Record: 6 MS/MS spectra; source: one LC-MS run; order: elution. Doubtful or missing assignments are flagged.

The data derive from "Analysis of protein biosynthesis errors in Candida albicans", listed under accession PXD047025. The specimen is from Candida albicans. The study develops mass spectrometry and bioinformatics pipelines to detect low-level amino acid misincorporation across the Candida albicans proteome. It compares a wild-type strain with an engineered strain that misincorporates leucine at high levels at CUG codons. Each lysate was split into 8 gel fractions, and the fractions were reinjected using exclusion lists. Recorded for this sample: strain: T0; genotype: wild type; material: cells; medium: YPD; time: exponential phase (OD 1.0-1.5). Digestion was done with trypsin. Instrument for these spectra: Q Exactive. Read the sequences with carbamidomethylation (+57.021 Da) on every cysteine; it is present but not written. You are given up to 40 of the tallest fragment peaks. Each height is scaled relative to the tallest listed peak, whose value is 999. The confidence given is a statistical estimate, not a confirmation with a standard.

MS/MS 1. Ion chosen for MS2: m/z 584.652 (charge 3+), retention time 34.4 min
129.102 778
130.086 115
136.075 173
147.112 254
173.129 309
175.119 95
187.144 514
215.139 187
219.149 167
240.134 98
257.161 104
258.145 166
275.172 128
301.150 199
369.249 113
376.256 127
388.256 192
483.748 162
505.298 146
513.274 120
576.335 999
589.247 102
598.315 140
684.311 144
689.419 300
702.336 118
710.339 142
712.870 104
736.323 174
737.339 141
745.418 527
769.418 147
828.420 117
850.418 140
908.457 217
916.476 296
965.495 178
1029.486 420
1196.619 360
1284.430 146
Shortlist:
* TIIKESDEFIAEKTK [99%]
Calculated mass: 1750.9353 Da
Interpreted peaks:
576.335,y5
129.102,y1-H2O
187.144,a2
689.419,y6
916.476,b8
147.112,y1
215.139,b2
769.418,y13++
505.298,y4
376.256,y3
513.274,y13+++
130.086,y1-NH3
712.870,y12++

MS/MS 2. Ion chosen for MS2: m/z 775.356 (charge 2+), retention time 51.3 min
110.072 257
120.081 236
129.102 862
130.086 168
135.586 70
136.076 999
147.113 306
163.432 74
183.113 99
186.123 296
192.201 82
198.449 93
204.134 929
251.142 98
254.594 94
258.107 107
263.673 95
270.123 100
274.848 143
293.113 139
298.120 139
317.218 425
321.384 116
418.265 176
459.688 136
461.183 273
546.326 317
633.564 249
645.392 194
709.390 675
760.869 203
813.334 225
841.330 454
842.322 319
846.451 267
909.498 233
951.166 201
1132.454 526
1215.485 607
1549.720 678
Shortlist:
* [Gln->pyro-Glu]-QWYENHYGATLGK [99%]
Calculated mass: 1548.6997 Da
Interpreted peaks:
136.076,immonium Y
204.134,y2
129.102,y1-H2O
1549.720,prec
709.390,y7
1215.485,b10-H2O
1132.454,b9
841.330,b6
317.218,y3
546.326,y6
147.113,y1
186.123,y2-H2O
461.183,b3
846.451,y8
110.072,immonium H
813.334,a6
418.265,y4
130.086,y1-NH3
293.113,YE internal
298.120,b2
270.123,a2

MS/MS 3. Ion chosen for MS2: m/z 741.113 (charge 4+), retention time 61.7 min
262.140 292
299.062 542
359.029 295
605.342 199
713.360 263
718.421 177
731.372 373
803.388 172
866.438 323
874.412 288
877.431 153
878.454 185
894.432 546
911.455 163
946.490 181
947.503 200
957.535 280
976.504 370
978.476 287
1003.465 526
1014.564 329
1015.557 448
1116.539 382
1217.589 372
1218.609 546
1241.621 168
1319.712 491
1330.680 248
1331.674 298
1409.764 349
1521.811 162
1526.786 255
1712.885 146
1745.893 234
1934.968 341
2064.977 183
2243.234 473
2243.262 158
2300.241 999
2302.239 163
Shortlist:
* TVKVWNTIGECM[Oxidation]ATLTGHNDWVSAVR [55%]
* TVKVW[Oxidation]NTIGECMATLTGHNDWVSAVR [5%]
The peaks do not settle the modification site.
Interpreted peaks (top candidate):
1526.786,y14
946.490,y8
1241.621,y11
911.455,b16++

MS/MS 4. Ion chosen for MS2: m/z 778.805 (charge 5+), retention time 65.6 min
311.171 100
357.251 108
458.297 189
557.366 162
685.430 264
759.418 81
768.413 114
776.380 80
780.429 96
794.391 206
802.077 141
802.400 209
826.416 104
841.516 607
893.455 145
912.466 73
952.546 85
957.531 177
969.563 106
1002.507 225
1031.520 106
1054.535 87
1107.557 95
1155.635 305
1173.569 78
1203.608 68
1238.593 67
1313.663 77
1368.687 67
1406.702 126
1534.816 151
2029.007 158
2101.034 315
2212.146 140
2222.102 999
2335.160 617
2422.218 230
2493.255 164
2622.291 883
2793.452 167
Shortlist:
* KSSTFHSNLKFEKPVNFDDISAEIGEQGVQVTLPK [90%]
Calculated mass: 3888.9898 Da
Interpreted peaks:
2222.102,b19
2622.291,b23
2335.160,b20
841.516,y8
1155.635,y11
685.430,y6
2422.218,b21
1002.507,b9
458.297,y4
2493.255,b22
557.366,y5
2029.007,y19-NH3
1534.816,b13
1406.702,b12
357.251,y3
969.563,y9
311.171,PVN internal
952.546,y9-NH3
912.466,b24+++
1238.593,b22-NH3++

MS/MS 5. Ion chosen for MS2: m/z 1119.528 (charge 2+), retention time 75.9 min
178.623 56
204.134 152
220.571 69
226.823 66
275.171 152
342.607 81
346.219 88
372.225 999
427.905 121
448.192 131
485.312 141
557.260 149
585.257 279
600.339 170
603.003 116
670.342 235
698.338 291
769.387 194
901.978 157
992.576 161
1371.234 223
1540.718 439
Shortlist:
* WFNHIASFTEEFEDLPAGK [99%]
Calculated mass: 2237.0429 Da
Interpreted peaks:
372.225,y4
1540.718,y14
698.338,b5
585.257,b4
670.342,a5
769.387,b6
600.339,y6
204.134,y2
275.171,y3
557.260,a4
485.312,y5
448.192,b3

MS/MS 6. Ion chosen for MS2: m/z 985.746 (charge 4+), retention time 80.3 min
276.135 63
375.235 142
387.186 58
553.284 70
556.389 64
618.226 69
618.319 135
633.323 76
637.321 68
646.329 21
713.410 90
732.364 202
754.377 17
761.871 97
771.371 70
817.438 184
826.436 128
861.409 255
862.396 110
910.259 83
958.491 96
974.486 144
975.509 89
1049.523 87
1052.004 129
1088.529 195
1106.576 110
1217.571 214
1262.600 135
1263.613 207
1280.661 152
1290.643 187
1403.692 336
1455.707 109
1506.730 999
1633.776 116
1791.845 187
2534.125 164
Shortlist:
* VLSHLYSSAFQGYSLALPTLGTTESVENLENQDSLR [90%]
Calculated mass: 3938.9538 Da
Interpreted peaks:
1403.692,y12
861.409,y7
1217.571,y10
732.364,y6
1088.529,y9
1290.643,b12
1791.845,y16
974.486,y8
375.235,y3
618.319,y5
1052.004,y19++
1633.776,y14
761.871,b14-H2O++
958.491,b9
713.410,b6
553.284,b10++
637.321,b12-NH3++
276.135,FQ internal